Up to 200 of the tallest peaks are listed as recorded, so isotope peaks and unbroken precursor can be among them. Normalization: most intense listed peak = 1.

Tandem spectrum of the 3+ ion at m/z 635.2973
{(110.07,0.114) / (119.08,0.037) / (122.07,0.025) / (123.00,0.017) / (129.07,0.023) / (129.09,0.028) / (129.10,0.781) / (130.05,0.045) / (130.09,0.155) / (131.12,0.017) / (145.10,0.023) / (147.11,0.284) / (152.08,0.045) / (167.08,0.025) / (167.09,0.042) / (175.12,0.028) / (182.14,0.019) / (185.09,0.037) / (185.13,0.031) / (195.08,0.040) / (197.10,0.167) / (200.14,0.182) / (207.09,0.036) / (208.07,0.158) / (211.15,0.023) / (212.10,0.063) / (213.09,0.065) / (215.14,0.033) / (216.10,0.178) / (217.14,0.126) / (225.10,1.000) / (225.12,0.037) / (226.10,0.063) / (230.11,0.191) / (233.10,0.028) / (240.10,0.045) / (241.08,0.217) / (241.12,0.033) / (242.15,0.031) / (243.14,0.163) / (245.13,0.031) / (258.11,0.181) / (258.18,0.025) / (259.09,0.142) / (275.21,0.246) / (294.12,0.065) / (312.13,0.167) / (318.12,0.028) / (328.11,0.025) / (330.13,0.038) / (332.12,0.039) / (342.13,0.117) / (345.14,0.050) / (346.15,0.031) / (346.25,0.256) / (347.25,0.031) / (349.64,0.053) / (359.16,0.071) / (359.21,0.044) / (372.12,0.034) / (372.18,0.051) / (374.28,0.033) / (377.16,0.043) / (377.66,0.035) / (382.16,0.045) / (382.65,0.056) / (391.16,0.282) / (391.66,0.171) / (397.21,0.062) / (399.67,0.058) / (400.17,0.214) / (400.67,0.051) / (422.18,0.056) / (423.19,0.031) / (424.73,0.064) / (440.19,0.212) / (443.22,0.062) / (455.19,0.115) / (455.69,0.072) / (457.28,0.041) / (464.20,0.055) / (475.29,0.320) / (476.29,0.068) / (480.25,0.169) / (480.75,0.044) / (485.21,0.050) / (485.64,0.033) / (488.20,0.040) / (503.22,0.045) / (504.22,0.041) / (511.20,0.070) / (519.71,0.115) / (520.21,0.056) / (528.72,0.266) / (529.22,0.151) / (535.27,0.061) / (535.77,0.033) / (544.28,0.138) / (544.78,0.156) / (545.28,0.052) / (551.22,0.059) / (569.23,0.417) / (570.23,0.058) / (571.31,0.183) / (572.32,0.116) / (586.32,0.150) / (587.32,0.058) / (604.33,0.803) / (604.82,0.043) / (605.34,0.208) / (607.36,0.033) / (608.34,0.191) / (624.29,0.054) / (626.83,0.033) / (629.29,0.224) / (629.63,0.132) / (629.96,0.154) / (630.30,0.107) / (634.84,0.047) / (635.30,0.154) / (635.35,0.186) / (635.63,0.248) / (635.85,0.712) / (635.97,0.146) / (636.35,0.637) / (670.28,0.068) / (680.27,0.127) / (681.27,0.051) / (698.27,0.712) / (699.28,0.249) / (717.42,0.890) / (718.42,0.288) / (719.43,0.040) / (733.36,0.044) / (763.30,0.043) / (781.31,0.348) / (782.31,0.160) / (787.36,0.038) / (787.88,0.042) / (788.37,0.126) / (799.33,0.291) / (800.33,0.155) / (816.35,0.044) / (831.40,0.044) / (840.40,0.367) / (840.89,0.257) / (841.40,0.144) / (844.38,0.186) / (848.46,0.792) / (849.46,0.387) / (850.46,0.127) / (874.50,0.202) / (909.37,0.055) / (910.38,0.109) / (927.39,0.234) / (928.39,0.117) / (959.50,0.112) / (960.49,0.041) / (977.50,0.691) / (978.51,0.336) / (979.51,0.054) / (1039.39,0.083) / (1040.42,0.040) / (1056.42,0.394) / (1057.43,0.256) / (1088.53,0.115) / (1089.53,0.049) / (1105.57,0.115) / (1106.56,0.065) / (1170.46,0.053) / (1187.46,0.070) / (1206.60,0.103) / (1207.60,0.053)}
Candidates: {"SHSQEETQEMLEEAKK": 0.99}
Modified residues: none
Formula: C77H126N22O32S
Protein match: Prefoldin subunit 4 (PFDN4, Q9NQP4)
Position in protein: 77-92
Species: Homo sapiens
Neutral mass: 1902.870 Da
Residues whose order the peaks leave open: S1-H2
Annotated peaks:
110.07,Imm-H
129.10,y1-18
130.09,y1-17
147.11,y1
197.10,a2
200.14,int AK
207.09,b2-18
212.10,int TQ-18
215.14,int LE-28
216.10,int SQ
217.14,int ML-28
225.10,b2
226.10,b2 13C
230.11,int TQ
240.10,int QE-18
241.08,int EE-18
243.14,int LE
245.13,int ML
258.11,int QE
258.18,y2-17
259.09,int EE
275.21,y2
294.12,b3-18
312.13,b3
330.13,int EEA
345.14,int SQE
346.25,y3
347.25,y3 13C
349.64,b6(2+)
359.16,int ETQ
372.18,int LEE
391.16,b7-18(2+)
391.66,b7-18(2+) 13C
400.17,b7(2+)
400.67,b7(2+) 13C
422.18,b4-18
424.73,y7(2+)
440.19,b4
443.22,int LEEA
455.19,b8-18(2+)
455.69,b8-18(2+) 13C
457.28,y4-18
464.20,b8(2+)
475.29,y4
476.29,y4 13C
480.25,y8-18(2+)
480.75,y8-18(2+) 13C
488.20,int QEET
503.22,int EMLE
519.71,b9-18(2+)
528.72,b9(2+)
529.22,b9(2+) 13C
544.28,y9-18(2+)
544.78,y9-17(2+)
545.28,y9-17(2+) 13C
551.22,b5-18
569.23,b5
570.23,b5 13C
586.32,y5-18
587.32,y5-18 13C
604.33,y5
605.34,y5 13C
629.29,parent-18(3+)
629.63,parent-18(3+) 13C
629.96,parent-18(3+) 13C2
630.30,parent-18(3+) 13C3
670.28,a6
680.27,b6-18
681.27,b6-18 13C
698.27,b6
699.28,b6 13C
717.42,y6
718.42,y6 13C
719.43,y6 13C2
781.31,b7-18
782.31,b7-18 13C
787.88,y13-18(2+)
788.37,y13-17(2+)
799.33,b7
800.33,b7 13C
831.40,y14-18(2+)
840.40,y14(2+)
840.89,y14(2+) 13C
841.40,y14(2+) 13C2
848.46,y7
849.46,y7 13C
850.46,y7 13C2
909.37,b8-18
927.39,b8
928.39,b8 13C
959.50,y8-18
977.50,y8
978.51,y8 13C
979.51,y8 13C2
1056.42,b9
1057.43,b9 13C
1088.53,y9-17
1089.53,y9-17 13C
1105.57,y9
1106.56,y9 13C
1187.46,b10
1206.60,y10
1207.60,y10 13C

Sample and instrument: Taxonomy: Homo sapiens. Fragmented using HCD.